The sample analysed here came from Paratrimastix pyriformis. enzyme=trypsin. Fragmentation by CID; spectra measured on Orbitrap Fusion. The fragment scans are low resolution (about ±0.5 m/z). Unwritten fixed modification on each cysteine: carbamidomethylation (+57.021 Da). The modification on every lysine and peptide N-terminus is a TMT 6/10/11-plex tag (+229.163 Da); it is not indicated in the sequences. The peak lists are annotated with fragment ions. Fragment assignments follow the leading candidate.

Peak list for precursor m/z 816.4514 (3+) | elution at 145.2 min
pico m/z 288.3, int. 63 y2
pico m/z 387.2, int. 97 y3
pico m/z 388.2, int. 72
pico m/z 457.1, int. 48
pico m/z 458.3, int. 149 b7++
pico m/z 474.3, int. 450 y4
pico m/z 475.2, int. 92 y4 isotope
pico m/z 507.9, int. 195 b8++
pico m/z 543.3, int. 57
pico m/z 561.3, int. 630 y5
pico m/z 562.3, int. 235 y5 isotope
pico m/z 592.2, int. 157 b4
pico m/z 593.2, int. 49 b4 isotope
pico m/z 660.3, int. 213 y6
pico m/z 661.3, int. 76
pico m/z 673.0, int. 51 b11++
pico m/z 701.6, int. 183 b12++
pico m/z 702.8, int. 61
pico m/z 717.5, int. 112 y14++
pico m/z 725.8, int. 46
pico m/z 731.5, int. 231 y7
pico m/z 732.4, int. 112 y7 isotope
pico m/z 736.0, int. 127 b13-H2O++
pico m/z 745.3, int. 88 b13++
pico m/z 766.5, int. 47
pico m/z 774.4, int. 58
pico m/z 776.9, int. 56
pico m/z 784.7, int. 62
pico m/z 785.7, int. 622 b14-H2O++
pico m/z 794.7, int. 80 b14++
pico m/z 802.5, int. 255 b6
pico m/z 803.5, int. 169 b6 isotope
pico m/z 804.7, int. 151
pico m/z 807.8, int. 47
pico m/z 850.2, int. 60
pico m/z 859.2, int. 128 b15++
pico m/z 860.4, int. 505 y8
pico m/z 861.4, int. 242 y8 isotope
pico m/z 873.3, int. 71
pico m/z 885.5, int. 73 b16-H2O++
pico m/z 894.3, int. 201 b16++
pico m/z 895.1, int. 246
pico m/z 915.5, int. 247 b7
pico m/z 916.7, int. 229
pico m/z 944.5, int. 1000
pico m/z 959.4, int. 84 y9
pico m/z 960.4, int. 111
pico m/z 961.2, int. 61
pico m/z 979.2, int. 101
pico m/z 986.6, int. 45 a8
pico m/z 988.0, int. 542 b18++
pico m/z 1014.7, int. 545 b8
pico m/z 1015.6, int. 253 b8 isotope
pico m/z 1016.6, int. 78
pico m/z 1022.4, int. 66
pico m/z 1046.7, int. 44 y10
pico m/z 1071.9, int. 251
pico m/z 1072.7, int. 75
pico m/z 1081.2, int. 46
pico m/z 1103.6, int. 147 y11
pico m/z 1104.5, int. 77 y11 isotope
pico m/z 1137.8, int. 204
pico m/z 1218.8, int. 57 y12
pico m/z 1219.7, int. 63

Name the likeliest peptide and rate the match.
TGGFPIIVSQDGSVEAVSSVLR
Certainty: very strong
Alternatives: none in contention

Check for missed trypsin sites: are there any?
No site was missed.

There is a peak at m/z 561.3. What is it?
mz=561.3; ion=y5; description=the last 5 residues (SSVLR), charge 1+

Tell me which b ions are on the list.
b4, b6, b7, b8, b11, b12, b13, b14, b15, b16 and b18.